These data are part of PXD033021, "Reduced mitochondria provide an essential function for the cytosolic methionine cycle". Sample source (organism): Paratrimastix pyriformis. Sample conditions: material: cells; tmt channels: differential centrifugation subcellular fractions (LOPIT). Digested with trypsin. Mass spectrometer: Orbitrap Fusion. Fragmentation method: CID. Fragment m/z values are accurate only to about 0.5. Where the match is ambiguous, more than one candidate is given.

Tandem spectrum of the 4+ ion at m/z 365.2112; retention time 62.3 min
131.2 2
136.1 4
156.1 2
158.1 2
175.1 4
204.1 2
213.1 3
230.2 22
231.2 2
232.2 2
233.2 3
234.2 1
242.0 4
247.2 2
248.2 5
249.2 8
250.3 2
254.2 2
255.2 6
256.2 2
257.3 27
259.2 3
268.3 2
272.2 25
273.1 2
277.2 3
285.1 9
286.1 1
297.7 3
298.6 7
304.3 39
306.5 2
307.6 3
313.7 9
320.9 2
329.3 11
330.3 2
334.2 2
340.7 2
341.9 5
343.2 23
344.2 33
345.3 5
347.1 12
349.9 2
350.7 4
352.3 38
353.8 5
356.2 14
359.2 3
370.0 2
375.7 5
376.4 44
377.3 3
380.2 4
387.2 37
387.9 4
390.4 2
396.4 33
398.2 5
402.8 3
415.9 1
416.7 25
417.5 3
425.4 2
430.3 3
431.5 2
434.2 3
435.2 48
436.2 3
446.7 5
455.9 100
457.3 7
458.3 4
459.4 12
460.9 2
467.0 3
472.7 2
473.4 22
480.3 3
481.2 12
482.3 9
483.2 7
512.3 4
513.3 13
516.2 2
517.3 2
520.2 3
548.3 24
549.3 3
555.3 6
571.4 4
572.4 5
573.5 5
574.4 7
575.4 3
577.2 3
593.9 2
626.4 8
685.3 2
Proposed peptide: RDYLHFIHK[+229.1629] [0.99]
Formula: C66[13C]4H105N18[15N]O15
Theoretical neutral mass: 1456.8142 Da
Explained intensity: 55%
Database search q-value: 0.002
Stretches of unproven order: R1-D2
Ion assignments:
455.9,y5 2+
435.2,b3
376.4,y1
304.3,y5 3+
387.2,y4 2+
396.4,y7 3+
257.3,y2 2+
416.7,b6 2+
272.2,b2
548.3,b4
343.2,b5 2+
473.4,b7 2+
513.3,y2
313.7,y3 2+
626.4,y3
136.1,imm(Y)
549.3,b4 M+1
377.3,y1 M+1
436.2,b3 M+1
685.3,b5